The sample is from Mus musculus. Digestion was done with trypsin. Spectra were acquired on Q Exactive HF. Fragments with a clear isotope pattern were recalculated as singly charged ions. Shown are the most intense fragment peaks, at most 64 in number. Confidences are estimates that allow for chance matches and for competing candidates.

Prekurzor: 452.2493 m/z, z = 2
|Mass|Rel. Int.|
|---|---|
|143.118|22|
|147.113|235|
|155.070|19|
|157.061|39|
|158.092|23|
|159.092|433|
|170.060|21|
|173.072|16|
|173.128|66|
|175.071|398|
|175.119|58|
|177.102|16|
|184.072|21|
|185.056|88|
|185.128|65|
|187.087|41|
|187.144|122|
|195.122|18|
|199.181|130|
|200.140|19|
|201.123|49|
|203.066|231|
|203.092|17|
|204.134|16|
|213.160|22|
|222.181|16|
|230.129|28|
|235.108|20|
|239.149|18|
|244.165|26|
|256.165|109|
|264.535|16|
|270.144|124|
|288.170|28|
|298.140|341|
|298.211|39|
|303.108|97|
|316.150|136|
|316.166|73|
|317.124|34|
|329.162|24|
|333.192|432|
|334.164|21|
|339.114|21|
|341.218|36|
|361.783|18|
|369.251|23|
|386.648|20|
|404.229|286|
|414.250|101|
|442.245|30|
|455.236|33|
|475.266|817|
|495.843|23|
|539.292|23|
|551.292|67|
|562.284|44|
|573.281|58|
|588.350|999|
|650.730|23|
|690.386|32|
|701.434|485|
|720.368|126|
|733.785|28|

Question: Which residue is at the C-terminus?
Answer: The residue is lysine (K).

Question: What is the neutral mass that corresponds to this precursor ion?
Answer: 902.484 Da [(m/z − 1.00728) × 2].

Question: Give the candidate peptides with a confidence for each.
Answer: DSLLAAWK
Match probability: 0.99

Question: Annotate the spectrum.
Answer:
147.113	y1
159.092	Imm-W
173.128	internal SL-CO
175.071	a2
185.056	b2-H2O
185.128	internal LA
201.123	internal SL
203.066	b2
256.165	internal LAA
298.140	b3-H2O
298.211	internal LLA
316.150	b3
316.166	y2-NH3
329.162	internal AAW
333.192	y2
369.251	internal LLAA
404.229	y3
442.245	internal LAAW
475.266	y4
588.350	y5
701.434	y6

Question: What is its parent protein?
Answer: DEAH (Asp-Glu-Ala-His) box polypeptide 37 (Dhx37, Q6NZL1), residues 1111 to 1118.

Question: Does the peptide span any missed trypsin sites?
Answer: No, none.

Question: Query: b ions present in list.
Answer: b2 and b3.

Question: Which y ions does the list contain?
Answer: y1, y2, y3, y4, y5 and y6.